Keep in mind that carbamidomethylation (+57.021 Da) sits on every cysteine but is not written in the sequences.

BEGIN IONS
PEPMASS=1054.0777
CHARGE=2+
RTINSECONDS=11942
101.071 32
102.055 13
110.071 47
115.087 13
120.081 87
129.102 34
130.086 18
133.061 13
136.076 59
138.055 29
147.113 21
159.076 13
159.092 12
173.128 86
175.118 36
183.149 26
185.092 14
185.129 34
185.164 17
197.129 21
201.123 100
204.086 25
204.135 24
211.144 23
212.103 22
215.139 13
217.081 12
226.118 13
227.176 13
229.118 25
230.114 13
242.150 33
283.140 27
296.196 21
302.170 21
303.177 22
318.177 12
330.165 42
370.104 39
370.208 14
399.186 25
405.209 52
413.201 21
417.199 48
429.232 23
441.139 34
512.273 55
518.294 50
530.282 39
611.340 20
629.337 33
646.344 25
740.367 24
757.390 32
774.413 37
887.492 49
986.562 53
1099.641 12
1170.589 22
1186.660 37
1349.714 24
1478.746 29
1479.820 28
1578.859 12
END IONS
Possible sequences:
1) TVTDLVEYSIVIQQLSNGK (prob. 99%)
Modified residues: none | Calculated mass: 2106.1208 Da | Precursor mass error: +9.5 ppm | Measured neutral mass: 2106.141 Da | Residues whose order the peaks leave open: T1-V2, V6-Y8
Peak assignments:
201.123 → b2
173.128 → a2
136.076 → imm(Y)
512.273 → b5-H2O
986.562 → y9
405.209 → y4
518.294 → y5
887.492 → y8
417.199 → b4
330.165 → int TDL
530.282 → b5
1186.660 → y11
774.413 → y7
129.102 → y1-H2O
242.150 → int IQ
757.390 → y7-NH3
101.071 → imm(Q)
646.344 → y6
229.118 → int DL
399.186 → b4-H2O
204.135 → y2
429.232 → int VTDL
302.170 → b3
147.113 → y1
611.340 → b6-H2O
130.086 → y1-NH3
370.208 → int IQQ
102.055 → imm(E)
217.081 → int TD
318.177 → y3
1099.641 → y10

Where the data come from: The biological material was derived from Homo sapiens. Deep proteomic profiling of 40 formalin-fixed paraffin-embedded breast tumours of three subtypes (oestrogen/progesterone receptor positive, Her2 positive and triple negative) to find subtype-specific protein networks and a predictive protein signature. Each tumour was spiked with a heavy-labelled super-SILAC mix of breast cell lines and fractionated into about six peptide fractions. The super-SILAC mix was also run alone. Fragmentation technique: HCD.